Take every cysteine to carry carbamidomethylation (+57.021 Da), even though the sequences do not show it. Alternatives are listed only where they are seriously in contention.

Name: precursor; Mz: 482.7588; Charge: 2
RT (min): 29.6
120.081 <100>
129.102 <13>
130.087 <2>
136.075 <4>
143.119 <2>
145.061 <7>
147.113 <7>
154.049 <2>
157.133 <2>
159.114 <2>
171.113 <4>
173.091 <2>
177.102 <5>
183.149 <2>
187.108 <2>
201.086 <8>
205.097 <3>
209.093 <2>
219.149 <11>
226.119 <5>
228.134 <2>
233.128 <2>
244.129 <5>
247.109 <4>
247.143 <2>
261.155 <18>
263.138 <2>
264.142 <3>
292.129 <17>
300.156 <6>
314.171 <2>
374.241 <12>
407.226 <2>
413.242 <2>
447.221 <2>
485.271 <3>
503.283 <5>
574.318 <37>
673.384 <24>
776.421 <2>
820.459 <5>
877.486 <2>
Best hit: SGFVAELNK
Confidence in the match: 0.99
Alternatives: none in contention
Elemental formula: C43H69N11O14; Calculated monoisotopic mass: 963.5025 Da; Mass error: +0.5 ppm; Explained intensity: 90%; Bond coverage: 8 of 8; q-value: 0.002
Fragment matches:
- 120.081: immonium F
- 129.102: y(1)-H2O
- 130.087: y(1)-NH3
- 143.119: int. VA-CO
- 145.061: b(2)
- 147.113: y(1)
- 171.113: int. VA
- 173.091: int. AE-CO
- 177.102: int. GF-CO
- 201.086: int. AE
- 205.097: int. GF
- 219.149: int. FV-CO
- 228.134: int. LN
- 244.129: y(2)-NH3
- 247.143: int. FV
- 261.155: y(2)
- 292.129: b(3)
- 300.156: int. VAE
- 314.171: int. AEL
- 374.241: y(3)
- 413.242: int. VAEL
- 447.221: int. FVAE
- 485.271: y(4)-H2O
- 503.283: y(4)
- 574.318: y(5)
- 673.384: y(6)
- 820.459: y(7)
- 877.486: y(8)

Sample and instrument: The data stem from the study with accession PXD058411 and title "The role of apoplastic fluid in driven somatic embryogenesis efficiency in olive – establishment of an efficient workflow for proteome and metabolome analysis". The sample analysed here came from Olea europaea subsp. europaea. The sample: strain: cultivar Galega vulgar, embryogenic line; material: conditioned culture medium (secretome). Digest: trypsin. MS instrument: Orbitrap Exploris 240.